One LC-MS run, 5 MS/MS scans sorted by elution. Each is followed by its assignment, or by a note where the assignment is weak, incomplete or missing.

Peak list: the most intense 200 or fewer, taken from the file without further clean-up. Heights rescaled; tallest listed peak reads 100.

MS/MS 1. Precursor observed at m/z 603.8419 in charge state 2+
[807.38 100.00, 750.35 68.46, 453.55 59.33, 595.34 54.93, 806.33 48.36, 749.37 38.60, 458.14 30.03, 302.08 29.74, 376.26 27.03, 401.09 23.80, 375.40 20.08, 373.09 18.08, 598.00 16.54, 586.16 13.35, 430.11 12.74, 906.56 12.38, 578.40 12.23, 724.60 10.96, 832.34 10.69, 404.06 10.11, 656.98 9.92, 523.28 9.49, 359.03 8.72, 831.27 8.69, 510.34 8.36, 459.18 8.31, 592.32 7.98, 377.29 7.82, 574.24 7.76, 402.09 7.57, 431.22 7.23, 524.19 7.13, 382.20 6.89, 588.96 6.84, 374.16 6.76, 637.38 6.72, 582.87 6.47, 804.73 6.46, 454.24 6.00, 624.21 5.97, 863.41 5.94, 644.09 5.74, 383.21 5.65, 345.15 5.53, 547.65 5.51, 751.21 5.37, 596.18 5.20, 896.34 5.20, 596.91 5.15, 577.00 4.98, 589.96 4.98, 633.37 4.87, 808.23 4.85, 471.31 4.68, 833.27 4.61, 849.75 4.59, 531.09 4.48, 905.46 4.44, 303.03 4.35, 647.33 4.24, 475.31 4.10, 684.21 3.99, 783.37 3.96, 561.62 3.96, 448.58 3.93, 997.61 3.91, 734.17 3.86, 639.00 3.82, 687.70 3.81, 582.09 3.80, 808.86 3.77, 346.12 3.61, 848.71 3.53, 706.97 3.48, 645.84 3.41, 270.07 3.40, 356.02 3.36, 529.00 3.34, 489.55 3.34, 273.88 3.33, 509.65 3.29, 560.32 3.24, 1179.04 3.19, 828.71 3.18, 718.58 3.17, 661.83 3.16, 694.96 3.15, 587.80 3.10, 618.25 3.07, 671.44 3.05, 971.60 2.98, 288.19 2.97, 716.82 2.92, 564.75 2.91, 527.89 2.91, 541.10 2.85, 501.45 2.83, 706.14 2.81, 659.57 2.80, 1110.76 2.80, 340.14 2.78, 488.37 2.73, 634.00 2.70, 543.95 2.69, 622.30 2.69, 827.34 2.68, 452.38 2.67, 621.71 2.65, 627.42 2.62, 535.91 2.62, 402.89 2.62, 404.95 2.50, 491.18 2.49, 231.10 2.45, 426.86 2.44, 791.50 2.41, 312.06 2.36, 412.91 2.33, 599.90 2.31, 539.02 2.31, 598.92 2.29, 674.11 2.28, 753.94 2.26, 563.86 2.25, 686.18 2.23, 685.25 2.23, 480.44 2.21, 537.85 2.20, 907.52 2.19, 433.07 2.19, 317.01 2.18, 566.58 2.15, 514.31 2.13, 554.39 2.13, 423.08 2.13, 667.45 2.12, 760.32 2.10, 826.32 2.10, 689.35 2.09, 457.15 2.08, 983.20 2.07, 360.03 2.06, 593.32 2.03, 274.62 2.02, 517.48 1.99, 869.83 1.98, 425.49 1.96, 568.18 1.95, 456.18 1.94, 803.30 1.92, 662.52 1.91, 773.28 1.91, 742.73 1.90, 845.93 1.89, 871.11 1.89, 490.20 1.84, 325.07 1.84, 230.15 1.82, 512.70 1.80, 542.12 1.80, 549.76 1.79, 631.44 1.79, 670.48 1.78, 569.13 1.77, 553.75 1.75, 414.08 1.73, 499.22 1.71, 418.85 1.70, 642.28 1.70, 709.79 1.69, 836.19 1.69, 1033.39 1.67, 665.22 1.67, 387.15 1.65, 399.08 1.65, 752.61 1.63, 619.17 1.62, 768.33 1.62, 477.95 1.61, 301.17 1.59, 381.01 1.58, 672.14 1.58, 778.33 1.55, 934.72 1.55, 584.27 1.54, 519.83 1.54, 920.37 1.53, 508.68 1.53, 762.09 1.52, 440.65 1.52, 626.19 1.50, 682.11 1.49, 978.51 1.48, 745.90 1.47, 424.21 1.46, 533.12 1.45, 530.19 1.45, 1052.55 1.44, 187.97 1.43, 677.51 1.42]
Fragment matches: {"302.08": "b3", "375.40": "y4²⁺", "376.26": "y1", "377.29": "y1 isotope", "401.09": "b4", "402.09": "b4 isotope", "404.06": "y5²⁺", "453.55": "y6²⁺", "458.14": "b5", "459.18": "b5 isotope", "523.28": "y2", "684.21": "b7", "685.25": "b7 isotope", "749.37": "y4", "806.33": "y5", "831.27": "b8", "905.46": "y6"}
Likeliest peptide: MGIVGPEFK(tmt) (prob. 0.98)
Theoretical neutral mass: 1205.6681 Da

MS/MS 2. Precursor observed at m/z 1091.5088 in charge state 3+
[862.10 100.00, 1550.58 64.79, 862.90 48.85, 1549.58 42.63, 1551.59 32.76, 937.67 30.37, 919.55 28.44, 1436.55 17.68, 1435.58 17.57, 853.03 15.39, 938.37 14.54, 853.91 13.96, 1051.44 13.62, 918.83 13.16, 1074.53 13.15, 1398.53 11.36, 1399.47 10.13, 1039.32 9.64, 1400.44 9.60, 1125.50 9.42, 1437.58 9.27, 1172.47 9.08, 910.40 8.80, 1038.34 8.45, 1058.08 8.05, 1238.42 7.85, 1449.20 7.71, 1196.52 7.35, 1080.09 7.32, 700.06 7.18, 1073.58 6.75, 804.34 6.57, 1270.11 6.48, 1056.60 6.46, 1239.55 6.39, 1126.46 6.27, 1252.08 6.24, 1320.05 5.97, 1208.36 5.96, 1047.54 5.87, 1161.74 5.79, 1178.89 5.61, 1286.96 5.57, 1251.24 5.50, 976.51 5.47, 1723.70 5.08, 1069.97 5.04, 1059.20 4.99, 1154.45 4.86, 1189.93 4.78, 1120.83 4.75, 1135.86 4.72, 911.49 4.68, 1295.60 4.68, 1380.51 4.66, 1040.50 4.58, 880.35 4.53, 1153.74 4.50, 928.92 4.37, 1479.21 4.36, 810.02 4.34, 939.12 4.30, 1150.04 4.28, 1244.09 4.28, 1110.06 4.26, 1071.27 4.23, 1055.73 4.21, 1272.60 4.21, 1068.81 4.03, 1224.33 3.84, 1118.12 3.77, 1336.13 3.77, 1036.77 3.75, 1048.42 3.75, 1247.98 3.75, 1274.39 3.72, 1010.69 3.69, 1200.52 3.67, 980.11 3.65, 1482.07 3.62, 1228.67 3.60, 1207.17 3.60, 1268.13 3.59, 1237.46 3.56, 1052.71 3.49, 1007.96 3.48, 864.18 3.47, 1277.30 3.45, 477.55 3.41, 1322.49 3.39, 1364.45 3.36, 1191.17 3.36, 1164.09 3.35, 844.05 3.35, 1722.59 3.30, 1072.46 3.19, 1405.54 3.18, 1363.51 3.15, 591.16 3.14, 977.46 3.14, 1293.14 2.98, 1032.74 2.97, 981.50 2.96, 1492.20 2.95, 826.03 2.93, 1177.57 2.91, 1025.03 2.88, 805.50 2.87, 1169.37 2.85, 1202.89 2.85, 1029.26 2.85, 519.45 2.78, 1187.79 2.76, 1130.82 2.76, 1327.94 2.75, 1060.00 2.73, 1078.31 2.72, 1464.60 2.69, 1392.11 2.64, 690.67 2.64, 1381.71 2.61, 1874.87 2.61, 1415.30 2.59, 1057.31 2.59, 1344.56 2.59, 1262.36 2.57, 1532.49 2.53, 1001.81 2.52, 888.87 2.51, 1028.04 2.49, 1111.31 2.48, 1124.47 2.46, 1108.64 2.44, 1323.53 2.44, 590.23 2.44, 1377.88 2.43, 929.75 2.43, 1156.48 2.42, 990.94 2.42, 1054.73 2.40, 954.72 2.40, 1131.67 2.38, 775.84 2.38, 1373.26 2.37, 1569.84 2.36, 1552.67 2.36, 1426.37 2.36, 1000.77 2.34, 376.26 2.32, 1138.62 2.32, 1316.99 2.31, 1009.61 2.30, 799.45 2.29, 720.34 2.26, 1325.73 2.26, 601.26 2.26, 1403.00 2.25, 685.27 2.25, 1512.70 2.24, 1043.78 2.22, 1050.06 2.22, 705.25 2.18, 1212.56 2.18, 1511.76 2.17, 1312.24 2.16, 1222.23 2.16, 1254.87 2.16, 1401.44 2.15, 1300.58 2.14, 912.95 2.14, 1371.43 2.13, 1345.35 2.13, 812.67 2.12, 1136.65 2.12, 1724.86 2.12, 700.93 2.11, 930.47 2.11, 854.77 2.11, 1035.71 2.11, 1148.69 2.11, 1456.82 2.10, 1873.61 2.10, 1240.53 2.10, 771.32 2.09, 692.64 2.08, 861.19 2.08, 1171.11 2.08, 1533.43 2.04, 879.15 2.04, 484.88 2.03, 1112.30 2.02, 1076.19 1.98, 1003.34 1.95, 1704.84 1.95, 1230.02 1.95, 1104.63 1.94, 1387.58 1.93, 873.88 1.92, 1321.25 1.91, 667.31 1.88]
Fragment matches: {"376.26": "y1", "590.23": "b3", "705.25": "b4", "720.34": "y4", "804.34": "b5", "805.50": "b5 isotope", "853.03": "y13-H2O²⁺", "862.10": "y13²⁺", "880.35": "y5", "910.40": "y14-H2O²⁺", "919.55": "y14²⁺", "937.67": "b14²⁺", "981.50": "y6", "1038.34": "y7", "1074.53": "b16²⁺", "1125.50": "y8", "1126.46": "y8 isotope", "1322.49": "b9", "1323.53": "b9 isotope", "1398.53": "y10 or b22²⁺", "1435.58": "b10", "1436.55": "b10 isotope", "1511.76": "y11", "1512.70": "y11 isotope", "1550.58": "b11", "1551.59": "b11 isotope", "1874.87": "b14"}
Likeliest peptide: (tmt)-TC(cam)VDVNEC(cam)DLN(deam)PNIC(cam)LSGTC(cam)ENTK(tmt) (prob. 0.40) or (tmt)-TC(cam)VDVN(deam)EC(cam)DLNPNIC(cam)LSGTC(cam)ENTK(tmt) (prob. 0.20) or (tmt)-TC(cam)VDVNEC(cam)DLNPN(deam)IC(cam)LSGTC(cam)ENTK(tmt) (prob. 0.20) or (tmt)-TC(cam)VDVNEC(cam)DLNPNIC(cam)LSGTC(cam)ENTK(tmt) selected as M+1 (prob. 0.05)

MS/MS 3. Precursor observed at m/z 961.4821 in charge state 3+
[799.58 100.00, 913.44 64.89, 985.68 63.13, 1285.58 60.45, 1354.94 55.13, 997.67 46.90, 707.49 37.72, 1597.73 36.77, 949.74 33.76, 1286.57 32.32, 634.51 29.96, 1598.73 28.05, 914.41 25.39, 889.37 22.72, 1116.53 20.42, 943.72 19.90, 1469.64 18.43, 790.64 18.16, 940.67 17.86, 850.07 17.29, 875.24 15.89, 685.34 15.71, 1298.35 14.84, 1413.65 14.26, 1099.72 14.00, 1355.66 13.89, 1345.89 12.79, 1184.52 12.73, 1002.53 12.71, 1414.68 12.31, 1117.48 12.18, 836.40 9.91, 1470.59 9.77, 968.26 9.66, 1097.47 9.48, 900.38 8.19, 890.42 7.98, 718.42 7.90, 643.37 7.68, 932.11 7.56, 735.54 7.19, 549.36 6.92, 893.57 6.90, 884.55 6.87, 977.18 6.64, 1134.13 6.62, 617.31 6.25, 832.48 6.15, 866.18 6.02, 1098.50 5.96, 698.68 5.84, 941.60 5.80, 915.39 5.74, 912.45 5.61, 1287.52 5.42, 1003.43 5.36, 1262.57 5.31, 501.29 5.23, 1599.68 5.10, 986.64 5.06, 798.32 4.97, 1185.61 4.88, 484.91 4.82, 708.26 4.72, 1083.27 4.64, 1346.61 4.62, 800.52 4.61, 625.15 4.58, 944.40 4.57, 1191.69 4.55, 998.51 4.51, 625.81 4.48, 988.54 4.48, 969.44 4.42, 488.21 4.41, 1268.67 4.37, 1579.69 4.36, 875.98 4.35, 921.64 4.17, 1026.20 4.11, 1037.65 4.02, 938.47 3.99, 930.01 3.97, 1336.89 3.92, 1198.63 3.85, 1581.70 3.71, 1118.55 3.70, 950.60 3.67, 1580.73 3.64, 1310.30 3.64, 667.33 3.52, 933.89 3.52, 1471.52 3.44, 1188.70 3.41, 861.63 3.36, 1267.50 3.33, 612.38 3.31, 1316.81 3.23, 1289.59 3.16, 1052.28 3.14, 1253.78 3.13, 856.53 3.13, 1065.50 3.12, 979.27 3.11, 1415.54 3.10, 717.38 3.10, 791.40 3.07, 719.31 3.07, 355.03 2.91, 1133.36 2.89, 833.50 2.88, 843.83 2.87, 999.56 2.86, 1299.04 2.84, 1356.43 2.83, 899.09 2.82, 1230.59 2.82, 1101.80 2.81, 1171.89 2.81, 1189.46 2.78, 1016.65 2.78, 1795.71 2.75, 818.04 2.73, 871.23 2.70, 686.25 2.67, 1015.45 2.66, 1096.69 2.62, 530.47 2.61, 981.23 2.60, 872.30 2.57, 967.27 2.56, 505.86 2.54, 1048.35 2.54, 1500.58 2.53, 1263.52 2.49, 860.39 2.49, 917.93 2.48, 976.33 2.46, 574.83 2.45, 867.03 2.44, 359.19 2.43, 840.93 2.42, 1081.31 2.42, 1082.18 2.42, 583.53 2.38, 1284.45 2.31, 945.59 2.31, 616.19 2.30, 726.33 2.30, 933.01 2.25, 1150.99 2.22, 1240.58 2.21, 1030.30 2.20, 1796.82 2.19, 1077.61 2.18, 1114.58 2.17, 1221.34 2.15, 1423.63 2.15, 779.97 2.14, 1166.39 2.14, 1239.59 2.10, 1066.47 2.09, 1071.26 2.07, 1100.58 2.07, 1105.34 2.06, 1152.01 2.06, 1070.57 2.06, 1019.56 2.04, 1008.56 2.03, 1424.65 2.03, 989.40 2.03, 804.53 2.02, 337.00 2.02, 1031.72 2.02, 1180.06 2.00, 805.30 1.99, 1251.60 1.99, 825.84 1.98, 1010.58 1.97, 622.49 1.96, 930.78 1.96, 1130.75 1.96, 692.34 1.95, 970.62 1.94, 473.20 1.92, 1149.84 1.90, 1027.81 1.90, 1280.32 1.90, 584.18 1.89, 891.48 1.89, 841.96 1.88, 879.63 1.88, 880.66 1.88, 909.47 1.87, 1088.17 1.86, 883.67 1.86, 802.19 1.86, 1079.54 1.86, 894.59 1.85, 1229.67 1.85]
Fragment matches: {"359.19": "y3", "488.21": "y4", "501.29": "b3", "617.31": "y5", "667.33": "b5-H2O", "685.34": "b5", "686.25": "b5 isotope", "707.49": "y13²⁺", "718.42": "y6", "719.31": "y6 isotope", "799.58": "y15²⁺", "850.07": "y16²⁺", "889.37": "y8", "890.42": "y8 isotope", "913.44": "b7", "914.41": "b7 isotope", "940.67": "b17²⁺", "985.68": "y19²⁺", "997.67": "b18²⁺", "1002.53": "y9", "1003.43": "y9 isotope", "1097.47": "b9", "1099.72": "y21²⁺", "1116.53": "y10", "1117.48": "y10 isotope", "1184.52": "b10", "1185.61": "b10 isotope", "1285.58": "b11", "1286.57": "b11 isotope", "1298.35": "b24²⁺", "1345.89": "b25-H2O²⁺", "1354.94": "b25²⁺", "1413.65": "y13", "1414.68": "y13 isotope", "1469.64": "b13", "1470.59": "b13 isotope", "1597.73": "y15", "1598.73": "y15 isotope"}
Likeliest peptide: (tmt)-PSSPSPMPSSTPSPSLNLGNTEEAIR (prob. 0.99)
Theoretical neutral mass: 2881.4330 Da

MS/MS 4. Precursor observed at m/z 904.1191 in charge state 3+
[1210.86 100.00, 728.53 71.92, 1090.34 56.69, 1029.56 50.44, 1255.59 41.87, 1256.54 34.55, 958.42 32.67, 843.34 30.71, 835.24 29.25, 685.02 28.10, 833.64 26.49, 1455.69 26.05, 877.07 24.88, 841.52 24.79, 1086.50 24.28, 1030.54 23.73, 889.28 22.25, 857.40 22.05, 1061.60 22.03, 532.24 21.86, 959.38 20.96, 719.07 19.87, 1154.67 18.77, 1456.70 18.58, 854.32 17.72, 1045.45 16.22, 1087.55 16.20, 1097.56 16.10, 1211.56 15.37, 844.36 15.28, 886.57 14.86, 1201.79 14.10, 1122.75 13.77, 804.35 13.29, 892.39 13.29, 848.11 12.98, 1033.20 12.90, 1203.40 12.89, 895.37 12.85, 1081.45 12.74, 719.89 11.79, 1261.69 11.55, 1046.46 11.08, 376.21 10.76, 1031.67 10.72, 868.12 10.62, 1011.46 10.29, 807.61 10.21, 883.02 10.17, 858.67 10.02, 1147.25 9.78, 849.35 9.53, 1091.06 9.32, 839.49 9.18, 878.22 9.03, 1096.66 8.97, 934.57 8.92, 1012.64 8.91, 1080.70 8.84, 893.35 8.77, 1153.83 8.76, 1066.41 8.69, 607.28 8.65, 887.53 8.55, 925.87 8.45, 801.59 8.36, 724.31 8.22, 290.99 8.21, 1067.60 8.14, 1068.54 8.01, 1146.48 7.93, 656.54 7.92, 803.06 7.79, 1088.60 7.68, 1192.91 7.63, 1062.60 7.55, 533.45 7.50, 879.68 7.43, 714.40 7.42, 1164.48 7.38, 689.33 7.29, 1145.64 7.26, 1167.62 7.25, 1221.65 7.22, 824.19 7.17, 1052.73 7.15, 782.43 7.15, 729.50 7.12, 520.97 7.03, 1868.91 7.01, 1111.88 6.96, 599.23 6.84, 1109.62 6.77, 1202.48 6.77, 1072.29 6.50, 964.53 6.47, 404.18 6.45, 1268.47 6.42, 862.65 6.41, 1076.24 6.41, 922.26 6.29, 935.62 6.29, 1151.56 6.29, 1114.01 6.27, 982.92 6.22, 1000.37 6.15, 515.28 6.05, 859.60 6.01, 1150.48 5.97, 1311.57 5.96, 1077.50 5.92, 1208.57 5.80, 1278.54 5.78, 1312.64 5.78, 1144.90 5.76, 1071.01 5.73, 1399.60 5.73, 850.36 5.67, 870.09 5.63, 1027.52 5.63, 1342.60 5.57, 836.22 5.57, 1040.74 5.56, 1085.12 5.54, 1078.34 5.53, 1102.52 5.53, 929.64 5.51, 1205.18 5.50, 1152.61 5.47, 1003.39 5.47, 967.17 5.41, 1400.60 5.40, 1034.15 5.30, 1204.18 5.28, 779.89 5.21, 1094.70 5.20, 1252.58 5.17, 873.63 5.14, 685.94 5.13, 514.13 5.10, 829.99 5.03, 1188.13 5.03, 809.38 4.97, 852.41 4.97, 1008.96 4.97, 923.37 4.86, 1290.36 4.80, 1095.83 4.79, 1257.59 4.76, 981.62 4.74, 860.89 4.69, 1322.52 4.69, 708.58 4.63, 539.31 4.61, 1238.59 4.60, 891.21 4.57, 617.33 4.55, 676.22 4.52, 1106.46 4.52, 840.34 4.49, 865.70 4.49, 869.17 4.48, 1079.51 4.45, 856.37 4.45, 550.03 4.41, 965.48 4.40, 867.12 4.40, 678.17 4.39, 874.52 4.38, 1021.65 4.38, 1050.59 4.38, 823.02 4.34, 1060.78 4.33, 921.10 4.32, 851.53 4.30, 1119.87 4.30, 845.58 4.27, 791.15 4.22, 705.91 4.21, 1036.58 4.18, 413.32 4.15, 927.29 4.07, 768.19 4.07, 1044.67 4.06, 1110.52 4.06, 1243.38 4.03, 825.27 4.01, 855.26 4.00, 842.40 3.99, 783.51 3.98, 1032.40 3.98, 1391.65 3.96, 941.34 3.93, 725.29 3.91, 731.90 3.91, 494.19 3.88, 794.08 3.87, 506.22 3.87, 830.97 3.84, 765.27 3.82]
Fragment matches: {"290.99": "y3", "404.18": "y4", "494.19": "b2", "532.24": "y5", "607.28": "b3", "728.53": "b12²⁺", "833.64": "b14²⁺", "839.49": "b5-H2O", "840.34": "b5-H2O isotope", "843.34": "y8", "844.36": "y8 isotope", "857.40": "b5", "868.12": "b15-H2O²⁺ or y18-H2O²⁺", "877.07": "b15²⁺", "934.57": "b16²⁺", "958.42": "y9 or b6", "1011.46": "b7-H2O", "1029.56": "b7", "1030.54": "b7 isotope", "1045.45": "y10", "1046.46": "y10 isotope", "1086.50": "b8", "1087.55": "b8 isotope", "1090.34": "b19²⁺", "1201.79": "b21-H2O²⁺", "1210.86": "b21²⁺", "1255.59": "y12", "1256.54": "y12 isotope", "1311.57": "b10", "1312.64": "b10 isotope", "1342.60": "y13", "1399.60": "y14", "1400.60": "y14 isotope", "1455.69": "b12", "1456.70": "b12 isotope"}
Likeliest peptide: (tmt)-YTLSYTAGPQGSPLSDPDVQITGN (prob. 0.90)
Theoretical neutral mass: 2709.3336 Da

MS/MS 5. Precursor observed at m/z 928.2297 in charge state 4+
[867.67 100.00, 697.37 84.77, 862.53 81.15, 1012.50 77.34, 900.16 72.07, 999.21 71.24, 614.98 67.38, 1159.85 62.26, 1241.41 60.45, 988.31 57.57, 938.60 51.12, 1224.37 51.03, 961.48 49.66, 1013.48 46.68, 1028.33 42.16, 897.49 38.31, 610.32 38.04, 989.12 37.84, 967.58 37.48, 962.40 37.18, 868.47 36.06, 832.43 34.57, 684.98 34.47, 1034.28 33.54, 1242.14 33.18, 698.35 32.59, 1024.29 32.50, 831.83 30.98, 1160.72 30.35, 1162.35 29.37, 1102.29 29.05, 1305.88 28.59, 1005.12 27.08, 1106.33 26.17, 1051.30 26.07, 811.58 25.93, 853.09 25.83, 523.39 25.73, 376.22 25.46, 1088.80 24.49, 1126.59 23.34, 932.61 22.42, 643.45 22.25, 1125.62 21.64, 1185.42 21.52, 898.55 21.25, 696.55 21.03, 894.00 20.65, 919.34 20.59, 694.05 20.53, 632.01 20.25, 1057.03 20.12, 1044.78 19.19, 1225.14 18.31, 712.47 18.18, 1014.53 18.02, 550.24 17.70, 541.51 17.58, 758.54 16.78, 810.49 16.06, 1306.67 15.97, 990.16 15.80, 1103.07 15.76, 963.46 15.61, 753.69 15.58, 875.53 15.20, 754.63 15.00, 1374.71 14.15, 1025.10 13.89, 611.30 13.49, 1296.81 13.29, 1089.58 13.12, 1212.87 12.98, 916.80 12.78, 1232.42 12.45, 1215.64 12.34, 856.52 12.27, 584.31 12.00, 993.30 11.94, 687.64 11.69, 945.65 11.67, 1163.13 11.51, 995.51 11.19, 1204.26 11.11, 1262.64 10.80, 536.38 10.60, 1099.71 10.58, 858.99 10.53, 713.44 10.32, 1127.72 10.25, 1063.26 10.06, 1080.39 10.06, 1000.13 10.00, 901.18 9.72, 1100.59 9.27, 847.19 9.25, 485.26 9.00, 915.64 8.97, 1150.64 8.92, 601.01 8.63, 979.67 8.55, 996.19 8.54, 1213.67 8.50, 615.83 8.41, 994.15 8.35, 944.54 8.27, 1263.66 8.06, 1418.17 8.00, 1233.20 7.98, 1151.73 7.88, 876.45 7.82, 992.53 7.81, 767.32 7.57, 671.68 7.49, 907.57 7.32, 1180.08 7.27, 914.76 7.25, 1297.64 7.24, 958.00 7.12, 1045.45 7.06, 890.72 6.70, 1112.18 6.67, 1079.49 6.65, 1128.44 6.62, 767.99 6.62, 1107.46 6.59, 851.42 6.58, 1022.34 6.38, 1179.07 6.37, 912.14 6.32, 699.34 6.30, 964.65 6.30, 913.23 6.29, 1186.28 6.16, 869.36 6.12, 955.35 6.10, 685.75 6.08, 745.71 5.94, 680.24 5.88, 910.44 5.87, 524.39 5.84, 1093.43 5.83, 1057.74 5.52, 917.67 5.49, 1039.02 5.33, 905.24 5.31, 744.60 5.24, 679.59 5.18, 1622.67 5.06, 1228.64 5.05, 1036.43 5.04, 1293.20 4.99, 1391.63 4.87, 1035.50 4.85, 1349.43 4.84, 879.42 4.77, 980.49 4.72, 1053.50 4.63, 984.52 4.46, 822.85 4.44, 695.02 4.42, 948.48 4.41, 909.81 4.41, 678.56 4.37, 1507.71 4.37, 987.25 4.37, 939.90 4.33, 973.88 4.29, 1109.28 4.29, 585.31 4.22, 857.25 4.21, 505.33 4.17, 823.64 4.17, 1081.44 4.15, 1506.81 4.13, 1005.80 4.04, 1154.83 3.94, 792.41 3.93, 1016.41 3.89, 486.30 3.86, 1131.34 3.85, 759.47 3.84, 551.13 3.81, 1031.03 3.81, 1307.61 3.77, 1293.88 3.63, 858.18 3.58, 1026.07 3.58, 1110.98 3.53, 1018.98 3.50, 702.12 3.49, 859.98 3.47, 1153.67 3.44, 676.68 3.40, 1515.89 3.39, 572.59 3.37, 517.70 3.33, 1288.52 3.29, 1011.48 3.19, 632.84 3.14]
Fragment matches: {"376.22": "y1", "485.26": "b3", "486.30": "b3 isotope", "505.33": "y2-H2O", "523.39": "y2", "524.39": "y2 isotope", "550.24": "b8²⁺", "584.31": "b4", "585.31": "b4 isotope", "610.32": "y3", "611.30": "y3 isotope", "614.98": "b9²⁺", "643.45": "b10²⁺", "694.05": "b11²⁺", "697.37": "y4", "698.35": "y4 isotope", "712.47": "b5", "713.44": "b5 isotope", "792.41": "y5-H2O", "810.49": "y5", "831.83": "b13²⁺", "862.53": "b21³⁺", "867.67": "b14²⁺", "875.53": "b6", "876.45": "b6 isotope", "879.42": "y6-H2O", "897.49": "y6", "898.55": "y6 isotope", "900.16": "b22³⁺", "932.61": "y14²⁺", "938.60": "b23³⁺", "944.54": "b7-H2O", "967.58": "b24³⁺", "988.31": "b16²⁺", "995.51": "y7-NH3", "1012.50": "y7", "1013.48": "y7 isotope", "1024.29": "y16²⁺", "1034.28": "b26³⁺", "1044.78": "b17²⁺", "1099.71": "b8", "1100.59": "b8 isotope", "1102.29": "b18²⁺", "1125.62": "y8", "1150.64": "b19-H2O²⁺", "1159.85": "b19²⁺", "1228.64": "b9", "1241.41": "y20²⁺", "1374.71": "y22²⁺ or y10-H2O", "1418.17": "y23²⁺", "1507.71": "y11"}
Likeliest peptide: (tmt)-VGVVQYSHEGTFEAIQLDDE(-h2o)RIDSLSSFK(tmt) (prob. 0.75) or (tmt)-VGVVQYSHEGTFEAIQLDD(-h2o)ERIDSLSSFK(tmt) (prob. 0.10)

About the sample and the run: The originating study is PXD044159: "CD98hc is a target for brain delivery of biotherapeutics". Sample source (organism): Homo sapiens. Proteins were cut into peptides with trypsin. Instrument and fragmentation method: Orbitrap Fusion, CID. MS2 resolution: low (0.5 m/z tolerance).